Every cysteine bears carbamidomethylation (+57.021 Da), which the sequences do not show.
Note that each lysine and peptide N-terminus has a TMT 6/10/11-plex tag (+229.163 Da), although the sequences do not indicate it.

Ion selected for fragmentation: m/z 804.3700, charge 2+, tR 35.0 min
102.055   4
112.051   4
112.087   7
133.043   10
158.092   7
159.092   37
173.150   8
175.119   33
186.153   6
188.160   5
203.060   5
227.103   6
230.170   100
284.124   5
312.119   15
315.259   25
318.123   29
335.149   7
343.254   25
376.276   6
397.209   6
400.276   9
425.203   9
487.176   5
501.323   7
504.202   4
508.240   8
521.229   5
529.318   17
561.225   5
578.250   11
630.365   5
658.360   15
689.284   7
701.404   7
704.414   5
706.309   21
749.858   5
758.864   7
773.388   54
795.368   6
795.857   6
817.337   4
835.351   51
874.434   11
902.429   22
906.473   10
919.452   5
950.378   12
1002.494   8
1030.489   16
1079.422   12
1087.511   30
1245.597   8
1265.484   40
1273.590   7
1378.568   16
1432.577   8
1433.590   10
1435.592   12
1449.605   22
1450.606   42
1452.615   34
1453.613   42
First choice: LGEEDEQGWCR (0.99)
Modified residues: only the fixed ones | Molecular formula: C64[13C]4H103N18[15N]O24S | Cleavages seen: 10 of 10 | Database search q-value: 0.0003 | From protein: Protein kinase C and casein kinase substrate in neurons protein 1 (Pacsin1, Q9Z0W5) | Position in protein: 412-422 | Protein's organism: Rattus norvegicus | Observed mass: 1606.725 Da
Assignments: 102.055 is imm. E | 112.087 is imm. R-NH3 | 133.043 is imm. C(cam) | 158.092 is y1-NH3 | 159.092 is imm. W | 175.119 is y1 | 230.170 is cleaved tag | 315.259 is a1 | 318.123 is y2-NH3 | 335.149 is y2 | 343.254 is b1 | 400.276 is b2 | 501.323 is a3 | 504.202 is y3-NH3 | 521.229 is y3 | 529.318 is b3 | 561.225 is y4-NH3 | 578.250 is y4 | 630.365 is a4 | 658.360 is b4 | 689.284 is y5-NH3 | 706.309 is y5 | 773.388 is b5 | 795.368 is precursor-H2O++ | 795.857 is precursor-NH3++ | 817.337 is y6-H2O | 835.351 is y6 | 874.434 is a6 | 902.429 is b6 | 950.378 is y7 | 1002.494 is a7 | 1030.489 is b7 | 1079.422 is y8 | 1087.511 is b8 | 1245.597 is a9 | 1265.484 is y10 | 1273.590 is b9

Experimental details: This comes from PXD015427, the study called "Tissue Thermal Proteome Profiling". The sample material stems from Rattus norvegicus. The peptides come from proteins digested with trypsin. MS2 spectra: HCD, acquired on Q Exactive.